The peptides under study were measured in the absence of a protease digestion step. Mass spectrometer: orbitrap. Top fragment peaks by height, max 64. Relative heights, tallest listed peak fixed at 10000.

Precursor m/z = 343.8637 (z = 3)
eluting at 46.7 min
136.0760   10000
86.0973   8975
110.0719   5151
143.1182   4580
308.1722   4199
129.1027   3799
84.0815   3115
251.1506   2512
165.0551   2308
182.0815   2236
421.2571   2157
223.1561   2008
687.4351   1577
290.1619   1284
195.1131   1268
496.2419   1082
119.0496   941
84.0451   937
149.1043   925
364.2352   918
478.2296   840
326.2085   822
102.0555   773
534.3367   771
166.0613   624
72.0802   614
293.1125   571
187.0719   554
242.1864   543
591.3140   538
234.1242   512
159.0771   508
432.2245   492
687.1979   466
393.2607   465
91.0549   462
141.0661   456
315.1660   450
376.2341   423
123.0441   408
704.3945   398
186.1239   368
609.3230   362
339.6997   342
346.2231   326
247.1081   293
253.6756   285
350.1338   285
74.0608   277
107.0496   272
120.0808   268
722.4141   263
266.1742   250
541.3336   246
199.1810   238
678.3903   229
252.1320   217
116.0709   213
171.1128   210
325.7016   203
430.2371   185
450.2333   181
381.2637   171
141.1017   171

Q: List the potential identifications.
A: GIHIIKGEY (0.99)

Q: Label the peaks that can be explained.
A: 182.0815 = y1; 496.2419 = y4; 609.3230 = y5; 722.4141 = y6; 430.2371 = y7^2; 171.1128 = b2; 308.1722 = b3; 421.2571 = b4; 534.3367 = b5; 293.1125 = y2-H2O; 350.1338 = y3-H2O; 478.2296 = y4-H2O; 591.3140 = y5-H2O; 704.3945 = y6-H2O; 290.1619 = b3-H2O; 143.1182 = a2; 393.2607 = a4; 159.0771 = internal GE-CO; 186.1239 = internal KG; 187.0719 = internal GE; 223.1561 = internal IH-CO; 242.1864 = internal IK; 251.1506 = internal IH; 315.1660 = internal KGE; 364.2352 = internal IHI; 84.0451 = imm. E-H2O; 84.0815 = imm. K-NH3; 86.0973 = imm. L/I; 102.0555 = imm. E; 110.0719 = imm. H; 136.0760 = imm. Y

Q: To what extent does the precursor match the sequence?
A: The computed m/z is 343.8624; the error is therefore +3.7 ppm.

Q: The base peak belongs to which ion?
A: At m/z 136.0760 the ion is imm. Y, which denotes the immonium ion of tyrosine.

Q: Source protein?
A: E3 ubiquitin-protein ligase SHPRH (SHPRH, Q149N8), residues 1032 to 1040.